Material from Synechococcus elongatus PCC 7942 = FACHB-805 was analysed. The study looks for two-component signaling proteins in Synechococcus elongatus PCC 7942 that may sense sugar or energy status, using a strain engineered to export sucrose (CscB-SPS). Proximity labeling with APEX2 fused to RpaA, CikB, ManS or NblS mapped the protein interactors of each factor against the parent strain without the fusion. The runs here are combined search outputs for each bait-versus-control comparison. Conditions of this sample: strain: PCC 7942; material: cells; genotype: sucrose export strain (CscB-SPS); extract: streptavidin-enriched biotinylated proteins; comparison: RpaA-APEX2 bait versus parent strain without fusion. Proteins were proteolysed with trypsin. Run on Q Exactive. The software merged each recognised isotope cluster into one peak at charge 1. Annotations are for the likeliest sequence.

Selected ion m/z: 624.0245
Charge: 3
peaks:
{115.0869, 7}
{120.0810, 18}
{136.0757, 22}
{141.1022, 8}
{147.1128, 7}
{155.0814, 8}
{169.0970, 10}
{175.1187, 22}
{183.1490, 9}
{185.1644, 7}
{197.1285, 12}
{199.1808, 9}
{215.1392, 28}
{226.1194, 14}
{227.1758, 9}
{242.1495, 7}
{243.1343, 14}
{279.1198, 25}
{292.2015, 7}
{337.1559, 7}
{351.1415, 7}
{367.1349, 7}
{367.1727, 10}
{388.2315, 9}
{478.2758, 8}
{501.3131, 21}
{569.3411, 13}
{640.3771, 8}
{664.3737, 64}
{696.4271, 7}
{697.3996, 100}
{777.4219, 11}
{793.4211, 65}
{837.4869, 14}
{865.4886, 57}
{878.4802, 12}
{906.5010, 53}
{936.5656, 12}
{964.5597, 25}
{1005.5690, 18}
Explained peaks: 175.1187 = y1; 388.2315 = y3; 501.3131 = y4; 664.3737 = y5; 793.4211 = y6; 906.5010 = y7; 1005.5690 = y8; 569.3411 = b5; 640.3771 = b6; 697.3996 = b7; 865.4886 = b9; 964.5597 = b10; 777.4219 = b8-NH3; 936.5656 = a10; 141.1022 = internal PA-CO; 155.0814 = internal GP; 169.0970 = internal PA; 215.1392 = internal IE-CO; 226.1194 = internal AGP; 242.1495 = internal AVA; 243.1343 = internal IE; 136.0757 = immonium Y
Candidate peptides:
1) RIEAVAGPAVLEYLNVR: very strong
Calculated monoisotopic mass: 1869.0472 Da | Explained intensity: 76% | Bond coverage: 10 of 16 | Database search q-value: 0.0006 | Neutral mass: 1869.052 Da